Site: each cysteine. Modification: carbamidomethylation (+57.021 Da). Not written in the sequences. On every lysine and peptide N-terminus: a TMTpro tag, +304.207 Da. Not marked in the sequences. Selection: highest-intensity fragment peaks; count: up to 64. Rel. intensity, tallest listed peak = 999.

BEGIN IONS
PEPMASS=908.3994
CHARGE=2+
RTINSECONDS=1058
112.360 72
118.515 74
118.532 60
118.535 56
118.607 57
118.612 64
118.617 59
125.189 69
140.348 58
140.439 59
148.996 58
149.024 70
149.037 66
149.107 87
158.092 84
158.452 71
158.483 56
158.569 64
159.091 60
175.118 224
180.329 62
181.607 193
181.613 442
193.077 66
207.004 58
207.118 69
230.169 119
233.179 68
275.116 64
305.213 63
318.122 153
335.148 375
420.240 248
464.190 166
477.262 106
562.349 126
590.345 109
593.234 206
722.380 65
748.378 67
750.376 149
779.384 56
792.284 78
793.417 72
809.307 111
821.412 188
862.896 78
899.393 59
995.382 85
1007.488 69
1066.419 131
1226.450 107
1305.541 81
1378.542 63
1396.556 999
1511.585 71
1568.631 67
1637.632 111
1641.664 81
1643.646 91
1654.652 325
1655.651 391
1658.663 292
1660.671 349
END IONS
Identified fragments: {"175.118": "y1", "335.148": "y2", "464.190": "y3", "593.234": "y4", "809.307": "y6", "995.382": "y7", "1066.419": "y8", "1226.450": "y9", "1396.556": "y11", "420.240": "b1", "477.262": "b2", "590.345": "b3", "750.376": "b4", "821.412": "b5", "1007.488": "b6", "1641.664": "b11", "158.092": "y1-NH3", "318.122": "y2-NH3", "792.284": "y6-NH3", "1378.542": "y11-H2O", "562.349": "a3", "722.380": "a4", "793.417": "a5", "899.393": "prec-H2O^2+", "159.091": "imm W", "305.213": "intact tag"}
Match: DGLCAWSEEECR, probability 0.99
Modified residues: only the fixed ones
Theoretical neutral mass: 1814.7888 Da
Intensity explained: 50%
Bond coverage: 10 of 11
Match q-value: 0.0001
Protein match: Mesoderm induction early response protein 2 (MIER2, Q8N344)
Position in protein: 297-308
Neutral mass: 1814.784 Da
Order not fixed by the main ion series: S7-E8

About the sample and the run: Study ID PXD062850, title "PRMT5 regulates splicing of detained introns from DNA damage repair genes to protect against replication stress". The origin of the sample is Homo sapiens. The study asks why Merkel cell carcinoma cells are sensitive to PRMT5 inhibition. Cells were treated with a PRMT5 inhibitor for 4, 8 or 12 days and profiled by multiplexed TMT proteomics, alongside CRISPR screening and transcriptome analysis of detained intron splicing. The sample: material: Merkel cell carcinoma cells. Proteins were digested with trypsin. Fragmentation by HCD; spectra measured on Orbitrap Eclipse.